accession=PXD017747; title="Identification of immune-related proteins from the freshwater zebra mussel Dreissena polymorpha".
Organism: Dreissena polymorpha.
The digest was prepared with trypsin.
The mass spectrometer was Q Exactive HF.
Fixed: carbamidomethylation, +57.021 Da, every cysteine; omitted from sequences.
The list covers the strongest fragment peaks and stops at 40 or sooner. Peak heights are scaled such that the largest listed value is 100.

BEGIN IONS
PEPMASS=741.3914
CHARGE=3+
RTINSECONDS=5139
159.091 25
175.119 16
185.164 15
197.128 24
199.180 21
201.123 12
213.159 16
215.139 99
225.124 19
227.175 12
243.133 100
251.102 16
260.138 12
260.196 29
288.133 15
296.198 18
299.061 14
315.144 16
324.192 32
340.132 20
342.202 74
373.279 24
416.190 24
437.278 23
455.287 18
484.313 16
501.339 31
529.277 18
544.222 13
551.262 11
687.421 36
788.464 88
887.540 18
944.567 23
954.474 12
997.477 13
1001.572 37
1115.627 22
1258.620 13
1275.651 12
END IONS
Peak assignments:
mz,ion
260.196,y2 +LK
373.279,y3 +L
501.339,y4 +Q
687.421,y5 +W
788.464,y6 +T
887.540,y7 +V
944.567,y8 +G
1001.572,y9 +G
1115.627,y10 +N
1275.651,y11 +C
243.133,b2 +EL
342.202,b3 +V
455.287,b4 +L
484.313,y4-NH3
1258.620,y11-NH3
225.124,b2-H2O
324.192,b3-H2O
437.278,b4-H2O
215.139,a2
185.164,int(LV-CO)
199.180,int(LL-CO)
201.123,int(VT)
213.159,int(LV)
227.175,int(LL)
260.138,int(TW-CO)
288.133,int(TW)
315.144,int(WQ)
416.190,int(TWQ)
529.277,int(TWQL)
159.091,immonium W
Call: ELVLLDYTCNGGVTWQLLK (confidence 0.99)
Formula: C101H160N24O30S
Monoisotopic mass: 2221.1453 Da
Precursor error: +3.2 ppm
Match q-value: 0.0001
From protein: Reelin (DPMN_004902, A0A9D4RW06)
Taxon: Dreissena polymorpha
Neutral mass: 2221.152 Da